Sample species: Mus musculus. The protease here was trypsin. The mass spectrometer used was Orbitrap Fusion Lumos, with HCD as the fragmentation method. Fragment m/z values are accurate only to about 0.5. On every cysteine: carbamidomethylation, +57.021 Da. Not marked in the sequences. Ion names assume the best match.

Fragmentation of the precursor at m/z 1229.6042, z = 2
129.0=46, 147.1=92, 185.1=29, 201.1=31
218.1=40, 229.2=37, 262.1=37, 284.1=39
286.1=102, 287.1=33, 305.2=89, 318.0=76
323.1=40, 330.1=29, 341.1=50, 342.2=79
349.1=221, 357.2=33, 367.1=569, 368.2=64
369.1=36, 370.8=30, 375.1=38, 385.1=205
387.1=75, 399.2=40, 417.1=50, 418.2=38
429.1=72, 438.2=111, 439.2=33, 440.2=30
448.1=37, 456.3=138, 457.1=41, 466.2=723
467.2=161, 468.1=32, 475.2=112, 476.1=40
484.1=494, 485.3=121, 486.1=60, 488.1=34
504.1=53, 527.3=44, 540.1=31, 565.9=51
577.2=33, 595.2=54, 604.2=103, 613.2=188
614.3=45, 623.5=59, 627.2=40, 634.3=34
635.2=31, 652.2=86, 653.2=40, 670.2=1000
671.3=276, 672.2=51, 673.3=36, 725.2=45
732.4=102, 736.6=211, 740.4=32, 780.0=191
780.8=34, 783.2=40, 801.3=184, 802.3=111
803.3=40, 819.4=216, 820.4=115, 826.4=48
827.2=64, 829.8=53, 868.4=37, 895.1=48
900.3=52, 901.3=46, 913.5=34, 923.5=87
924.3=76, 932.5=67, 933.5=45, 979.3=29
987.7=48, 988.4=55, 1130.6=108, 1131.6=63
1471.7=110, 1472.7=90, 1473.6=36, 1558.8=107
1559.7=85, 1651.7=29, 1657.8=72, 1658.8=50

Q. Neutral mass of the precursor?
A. It is 2457.194 Da, since (m/z − 1.00728) × 2 gives that value.

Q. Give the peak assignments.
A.
* 147.1 = y1 +K
* 218.1 = y2 +A
* 305.2 = y3 +S
* 418.2 = y4 +L
* 475.2 = y5 +G
* 604.2 = y6 +E
* 732.4 = y7 +K
* 819.4 = y8 +S
* 932.5 = y9 +L
* 1130.6 = y11 +PT
* 1471.7 = y14 +PED
* 736.6 = y14++
* 1558.8 = y15 +S
* 780.0 = y15++
* 1657.8 = y16 +V
* 923.5 = y18++ +GM
* 284.1 = b3 +(pyro)-QAT
* 385.1 = b4 +T
* 484.1 = b5 +V
* 613.2 = b6 +E
* 670.2 = b7 +G
* 801.3 = b8 +M
* 900.3 = b9 +V
* 129.0 = y1-H2O
* 201.1 = y2-NH3
* 367.1 = b4-H2O
* 466.2 = b5-H2O
* 595.2 = b6-H2O
* 652.2 = b7-H2O
* 783.2 = b8-H2O
* 357.2 = a4
* 456.3 = a5
* 476.1 = y5 M+1
* 485.3 = b5 M+1
* 614.3 = b6 M+1
* 671.3 = b7 M+1
* 802.3 = b8 M+1
* 820.4 = y8 M+1
* 933.5 = y9 M+1
* 1131.6 = y11 M+1
* 1472.7 = y14 M+1
* 1559.7 = y15 M+1
* 1658.8 = y16 M+1

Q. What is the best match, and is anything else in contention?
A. (pyro)-QATTVEGMVSPEDPTLSKEGLSAK, 99%

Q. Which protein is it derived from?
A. SPOC domain-containing protein 1 (Spocd1, B1ASB6), residues 66 to 89.

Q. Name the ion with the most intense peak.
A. The peak at m/z 670.2 belongs to b7, i.e. the first 7 residues (QATTVEG), charge 1+.

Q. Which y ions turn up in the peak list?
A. y1, y2, y3, y4, y5, y6, y7, y8, y9, y11, y14, y15, y16 and y18.